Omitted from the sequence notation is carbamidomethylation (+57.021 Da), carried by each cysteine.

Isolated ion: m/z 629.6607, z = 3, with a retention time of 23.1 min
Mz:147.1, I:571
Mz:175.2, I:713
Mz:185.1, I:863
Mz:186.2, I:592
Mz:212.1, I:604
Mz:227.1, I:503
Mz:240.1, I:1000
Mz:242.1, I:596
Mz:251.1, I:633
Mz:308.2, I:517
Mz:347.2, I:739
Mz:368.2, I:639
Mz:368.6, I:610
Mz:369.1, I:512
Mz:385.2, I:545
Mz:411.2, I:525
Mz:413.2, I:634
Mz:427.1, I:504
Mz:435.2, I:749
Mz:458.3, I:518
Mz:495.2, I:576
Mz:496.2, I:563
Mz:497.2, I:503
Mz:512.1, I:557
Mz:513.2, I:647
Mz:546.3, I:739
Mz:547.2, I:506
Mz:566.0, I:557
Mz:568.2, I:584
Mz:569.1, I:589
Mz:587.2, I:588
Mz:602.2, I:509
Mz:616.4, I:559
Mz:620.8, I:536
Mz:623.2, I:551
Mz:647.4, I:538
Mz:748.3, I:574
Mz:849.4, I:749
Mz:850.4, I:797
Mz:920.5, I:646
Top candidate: QQQQQLAAAATTTADGRK
Estimated probability: 99%
Modifications: none
Elemental formula: C76H131N27O29
Theoretical neutral mass: 1885.9606 Da
Error: -0.2 ppm
Intensity explained: 25%
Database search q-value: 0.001
From protein: Midasin (CHLRE_03g161800v5, A0A2K3DWG3)
Precursor neutral mass: 1885.960 Da
Labelled peaks: 147.1 (y1), 546.3 (y5), 647.4 (y6), 748.3 (y7), 849.4 (y8), 920.5 (y9), 587.2 (y17+++), 385.2 (b3), 513.2 (b4), 620.8 (b12++)

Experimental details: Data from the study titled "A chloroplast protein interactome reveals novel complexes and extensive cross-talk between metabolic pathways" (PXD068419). The specimen is from Chlamydomonas reinhardtii. Experimental condition: material: cells; genotype: expressing Venus-3xFLAG-tagged chloroplast protein; treatment: anti-FLAG affinity purification; medium: TP medium, air bubbling, 150 umol photons m-2 s-1 light; extract: FLAG pull-down eluate, in-gel tryptic digest. Proteolysis was carried out with trypsin. The instrument was Orbitrap Fusion Lumos. Expect fragment mass errors of up to 0.5 m/z.